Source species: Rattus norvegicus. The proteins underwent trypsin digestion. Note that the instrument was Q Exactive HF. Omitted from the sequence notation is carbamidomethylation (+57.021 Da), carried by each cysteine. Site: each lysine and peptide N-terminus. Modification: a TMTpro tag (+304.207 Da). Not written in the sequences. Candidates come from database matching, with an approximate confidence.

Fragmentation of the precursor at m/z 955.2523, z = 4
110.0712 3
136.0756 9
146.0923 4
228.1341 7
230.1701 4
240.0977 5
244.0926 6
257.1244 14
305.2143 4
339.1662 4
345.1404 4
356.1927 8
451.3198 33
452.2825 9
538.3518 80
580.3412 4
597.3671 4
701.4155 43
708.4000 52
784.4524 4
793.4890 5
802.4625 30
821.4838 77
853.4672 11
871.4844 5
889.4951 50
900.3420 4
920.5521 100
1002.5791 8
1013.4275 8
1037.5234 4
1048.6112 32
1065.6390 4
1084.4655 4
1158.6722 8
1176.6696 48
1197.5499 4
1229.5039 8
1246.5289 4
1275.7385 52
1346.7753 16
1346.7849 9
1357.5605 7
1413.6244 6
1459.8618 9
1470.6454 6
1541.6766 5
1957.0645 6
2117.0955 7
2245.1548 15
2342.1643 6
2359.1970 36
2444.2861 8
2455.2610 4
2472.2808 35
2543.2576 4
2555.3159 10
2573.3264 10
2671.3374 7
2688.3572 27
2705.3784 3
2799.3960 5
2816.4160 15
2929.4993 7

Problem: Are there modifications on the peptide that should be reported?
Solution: Modifications to report: none.

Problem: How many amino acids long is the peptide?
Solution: Length: 28 residues.

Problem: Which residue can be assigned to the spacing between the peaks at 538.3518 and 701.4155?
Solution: The interval measures 163.0637 and matches tyrosine (Y), residue mass 163.0633.

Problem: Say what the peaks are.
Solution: 110.0712 = imm H | 136.0756 = imm Y | 228.1341 = internal VQ | 244.0926 = internal DQ | 257.1244 = internal QQ | 305.2143 = whole tag | 345.1404 = internal TDQ | 356.1927 = internal VQQ | 451.3198 = y(1) | 452.2825 = b(1) | 538.3518 = y(2) | 580.3412 = b(2) | 701.4155 = y(3) | 708.4000 = b(3) | 784.4524 = y(4)-H2O | 793.4890 = a(4) | 802.4625 = y(4) | 821.4838 = b(4) | 871.4844 = y(5)-H2O | 889.4951 = y(5) | 920.5521 = b(5) | 1002.5791 = y(6) | 1048.6112 = b(6) | 1176.6696 = b(7) | 1275.7385 = b(8) | 1346.7753 = b(9) | 1459.8618 = b(10) | 1957.0645 = b(15) | 2117.0955 = b(16) | 2245.1548 = b(17) | 2342.1643 = b(18)-NH3 | 2359.1970 = b(18) | 2444.2861 = a(19) | 2455.2610 = b(19)-NH3 | 2472.2808 = b(19) | 2543.2576 = y(20) | 2555.3159 = b(20)-H2O | 2573.3264 = b(20) | 2671.3374 = b(21)-NH3 | 2688.3572 = b(21) | 2799.3960 = b(22)-NH3 | 2816.4160 = b(22) | 2929.4993 = b(23)

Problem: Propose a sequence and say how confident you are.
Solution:
1) FQQLVQQVALGTMAHCQNLTDQLSTYSK | 0.99